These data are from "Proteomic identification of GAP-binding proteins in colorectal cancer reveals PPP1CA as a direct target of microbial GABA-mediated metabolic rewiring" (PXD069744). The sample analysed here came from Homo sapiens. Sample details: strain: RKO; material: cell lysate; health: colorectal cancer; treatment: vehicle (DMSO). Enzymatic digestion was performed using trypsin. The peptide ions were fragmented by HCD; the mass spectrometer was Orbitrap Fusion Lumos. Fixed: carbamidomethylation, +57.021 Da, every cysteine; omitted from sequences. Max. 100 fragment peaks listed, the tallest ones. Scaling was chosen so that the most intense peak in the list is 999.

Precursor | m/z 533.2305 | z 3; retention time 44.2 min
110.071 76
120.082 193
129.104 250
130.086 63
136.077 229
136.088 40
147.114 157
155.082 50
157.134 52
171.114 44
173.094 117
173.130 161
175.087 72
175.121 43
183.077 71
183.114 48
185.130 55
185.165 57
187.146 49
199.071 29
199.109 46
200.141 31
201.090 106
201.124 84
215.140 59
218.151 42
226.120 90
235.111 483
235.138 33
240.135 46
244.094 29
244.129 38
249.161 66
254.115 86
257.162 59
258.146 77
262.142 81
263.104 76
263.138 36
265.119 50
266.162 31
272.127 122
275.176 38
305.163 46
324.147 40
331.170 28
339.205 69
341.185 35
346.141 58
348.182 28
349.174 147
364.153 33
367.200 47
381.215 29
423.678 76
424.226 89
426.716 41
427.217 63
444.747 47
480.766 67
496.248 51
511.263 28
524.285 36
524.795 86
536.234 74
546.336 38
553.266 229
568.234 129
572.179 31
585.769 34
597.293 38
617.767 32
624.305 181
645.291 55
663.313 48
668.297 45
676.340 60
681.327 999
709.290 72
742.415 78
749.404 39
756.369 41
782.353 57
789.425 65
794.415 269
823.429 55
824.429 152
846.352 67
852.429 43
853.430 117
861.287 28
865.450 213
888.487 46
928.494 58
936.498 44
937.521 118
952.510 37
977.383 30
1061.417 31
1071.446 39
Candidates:
1) DFTVSAMHGDM[Oxidation]DQK (prob. 99%)
Modified residues: oxidation on M11
Calculated mass: 1596.6548 Da
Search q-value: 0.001
Protein: Eukaryotic initiation factor 4A-I (EIF4A1, P60842)
Organism: Homo sapiens
Observed mass: 1596.670 Da
Residues the ladder does not order: D1-F2, S5-A6, G9-D12
Matched peaks:
110.071,imm H
120.082,imm F
129.104,y1-H2O
130.086,y1-NH3
147.114,y1
235.111,a2
257.162,y2-H2O
258.146,y2-NH3
263.104,b2
275.176,y2
346.141,b3-H2O
364.153,b3
423.678,y7^2
536.234,y10-CH4SO^2
568.234,y10^2
585.769,y11-CH4SO^2
617.767,y11^2
645.291,y6-CH4SO
668.297,y12^2
709.290,y6
782.353,y7-CH4SO
846.352,y7
977.383,y8
Likely co-fragmented peptide: EAALGAGFSDK, 2+, precursor 533.27. Ions: b2 201.090, y2 262.142, b3 272.127, y3 349.174, y4 496.248, y5 553.266, y6 624.305, y7 681.327, y8 794.415, y9 865.450